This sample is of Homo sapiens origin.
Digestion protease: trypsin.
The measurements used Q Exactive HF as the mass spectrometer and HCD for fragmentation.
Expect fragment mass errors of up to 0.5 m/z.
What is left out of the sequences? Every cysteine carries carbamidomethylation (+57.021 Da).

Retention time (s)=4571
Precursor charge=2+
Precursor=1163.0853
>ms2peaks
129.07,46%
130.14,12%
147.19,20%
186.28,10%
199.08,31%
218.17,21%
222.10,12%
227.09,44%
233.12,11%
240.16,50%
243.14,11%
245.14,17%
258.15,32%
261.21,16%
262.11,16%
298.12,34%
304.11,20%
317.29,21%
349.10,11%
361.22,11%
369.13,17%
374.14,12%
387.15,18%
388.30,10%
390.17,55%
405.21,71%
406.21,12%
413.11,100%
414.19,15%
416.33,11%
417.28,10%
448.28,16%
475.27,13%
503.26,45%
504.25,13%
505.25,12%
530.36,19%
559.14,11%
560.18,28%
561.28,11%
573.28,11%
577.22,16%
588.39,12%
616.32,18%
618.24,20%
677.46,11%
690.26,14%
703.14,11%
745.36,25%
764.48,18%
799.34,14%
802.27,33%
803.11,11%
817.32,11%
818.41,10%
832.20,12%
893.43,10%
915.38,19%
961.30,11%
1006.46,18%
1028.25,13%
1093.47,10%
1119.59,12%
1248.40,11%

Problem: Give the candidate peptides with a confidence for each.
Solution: EKFPEADPYEIIESFNVVAK (high, 99%)

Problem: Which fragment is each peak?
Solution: 129.07 -> y1-H2O | 147.19 -> y1 | 218.17 -> y2 | 240.16 -> b2-H2O | 258.15 -> b2 | 317.29 -> y3 | 387.15 -> b3-H2O | 405.21 -> b3 | 406.21 -> b3 13C | 416.33 -> y4 | 530.36 -> y5 | 677.46 -> y6 | 764.48 -> y7 | 799.34 -> b7-H2O | 817.32 -> b7 | 893.43 -> y8 | 961.30 -> y17^2+ | 1006.46 -> y9 | 1119.59 -> y10